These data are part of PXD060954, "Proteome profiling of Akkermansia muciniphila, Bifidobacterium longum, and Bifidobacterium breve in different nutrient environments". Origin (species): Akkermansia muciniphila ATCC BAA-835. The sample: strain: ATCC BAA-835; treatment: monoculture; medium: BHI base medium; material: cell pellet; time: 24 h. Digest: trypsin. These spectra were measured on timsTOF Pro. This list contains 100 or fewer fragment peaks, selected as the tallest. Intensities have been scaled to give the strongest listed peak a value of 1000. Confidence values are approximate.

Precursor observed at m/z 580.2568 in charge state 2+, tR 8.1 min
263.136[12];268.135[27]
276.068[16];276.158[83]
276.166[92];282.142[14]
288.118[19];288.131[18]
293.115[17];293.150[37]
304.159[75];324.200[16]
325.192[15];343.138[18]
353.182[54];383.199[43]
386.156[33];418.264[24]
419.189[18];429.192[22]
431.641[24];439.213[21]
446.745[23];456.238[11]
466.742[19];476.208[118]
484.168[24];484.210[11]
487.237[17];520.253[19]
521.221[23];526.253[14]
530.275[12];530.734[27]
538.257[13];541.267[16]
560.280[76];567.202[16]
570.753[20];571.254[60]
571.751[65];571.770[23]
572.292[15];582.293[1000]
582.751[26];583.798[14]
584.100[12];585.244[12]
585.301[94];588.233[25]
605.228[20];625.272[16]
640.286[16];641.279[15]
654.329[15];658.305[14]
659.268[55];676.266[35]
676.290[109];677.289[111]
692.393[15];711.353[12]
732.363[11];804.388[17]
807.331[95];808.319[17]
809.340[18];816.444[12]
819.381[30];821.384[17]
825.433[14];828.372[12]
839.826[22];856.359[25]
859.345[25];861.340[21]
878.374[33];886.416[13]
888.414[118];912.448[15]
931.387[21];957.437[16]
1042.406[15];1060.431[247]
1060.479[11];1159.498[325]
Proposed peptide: VQ[Ammonia-loss]AAMAEGDER
Posterior probability: 70%
Other candidates: none
Measured neutral mass: 1158.499 Da
Interpreted peaks: 1159.50 is p | 1060.43 is y10 | 476.21 is y4 | 676.29 is y6 | 807.33 is y7 | 304.16 is y2 | 571.75 is p-NH3^2 | 571.25 is p-H2O^2 | 659.27 is y6-NH3 | 353.18 is b4 | 878.37 is y8 | 588.23 is y5-NH3 | 856.36 is b9 | 861.34 is y8-NH3 | 931.39 is y9-H2O | 419.19 is y3 | 1042.41 is y10-H2O | 282.14 is b3